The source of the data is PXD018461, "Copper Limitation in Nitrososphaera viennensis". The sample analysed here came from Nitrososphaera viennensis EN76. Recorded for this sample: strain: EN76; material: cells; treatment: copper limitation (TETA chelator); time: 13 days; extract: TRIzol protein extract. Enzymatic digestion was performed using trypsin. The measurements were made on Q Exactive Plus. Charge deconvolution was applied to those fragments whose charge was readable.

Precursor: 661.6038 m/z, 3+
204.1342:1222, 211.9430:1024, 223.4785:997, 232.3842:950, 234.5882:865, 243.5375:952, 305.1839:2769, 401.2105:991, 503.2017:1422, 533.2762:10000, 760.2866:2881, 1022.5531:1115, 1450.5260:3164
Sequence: RGEC(+57.02)PC(+57.02)HGSMYDPMTGK
ID confidence: 0.90
Other possibilities: n/a
PTMs: carbamidomethylation on C4 and carbamidomethylation on C6 | Formula: C79H123N25O27S4 | Monoisotopic mass: 1981.7903 Da | Mass error: -0.4 ppm | Bond coverage: 5 of 16 | Measured neutral mass: 1981.790 Da | Residues the ladder does not order: R1-C4, P5-C6, H7-D12, P13-M14, G16-K17
Ions assigned:
204.1342:1222 = y2, 211.9430:1024 = ?, 223.4785:997 = ?, 232.3842:950 = ?, 234.5882:865 = ?, 243.5375:952 = ?, 305.1839:2769 = y3, 401.2105:991 = ?, 503.2017:1422 = b4, 533.2762:10000 = y5, 760.2866:2881 = b6, 1022.5531:1115 = ?, 1450.5260:3164 = b12